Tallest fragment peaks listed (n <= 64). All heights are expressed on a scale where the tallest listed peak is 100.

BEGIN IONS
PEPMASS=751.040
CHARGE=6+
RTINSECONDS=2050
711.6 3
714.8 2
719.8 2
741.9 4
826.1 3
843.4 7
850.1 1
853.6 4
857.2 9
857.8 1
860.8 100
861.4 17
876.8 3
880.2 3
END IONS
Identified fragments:
- y_14++, 860.8
Peptide candidates:
* LTHSEAYPHFMSILHHCLQM[+15.9949]PYKRSGNTVQYWLLLDR: 30%
* LTHSEAYPHFM[+15.9949]SILHHCLQMPYKRSGNTVQYWLLLDR: 25%
* none of these: 45%
Positional isomers that this scan does not fully resolve.
Precursor neutral mass: 4500.196 Da

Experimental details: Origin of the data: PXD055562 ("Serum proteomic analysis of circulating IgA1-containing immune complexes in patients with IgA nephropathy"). Sample source (organism): Homo sapiens. Conditions of this sample: material: blood serum; extract: polymeric IgA1 fraction. Digestion of the proteins employed trypsin. MS used: LTQ Orbitrap Velos. Fragment masses are of low resolution, good to about 0.5 m/z.